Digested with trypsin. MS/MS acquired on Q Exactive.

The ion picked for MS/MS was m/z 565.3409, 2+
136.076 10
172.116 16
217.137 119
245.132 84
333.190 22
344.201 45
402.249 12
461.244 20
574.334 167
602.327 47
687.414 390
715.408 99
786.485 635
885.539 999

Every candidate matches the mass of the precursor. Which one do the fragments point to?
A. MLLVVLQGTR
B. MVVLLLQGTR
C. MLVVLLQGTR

MLVVLLQGTR (C). Totals of matched b and y ions: 5 for A, 4 for B and 8 for C.

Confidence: 99%
Fragment ions:
217.14	a2
245.13	b2
333.19	y3
344.20	b3
461.24	y4
574.33	y5
687.41	y6
786.49	y7
885.54	y8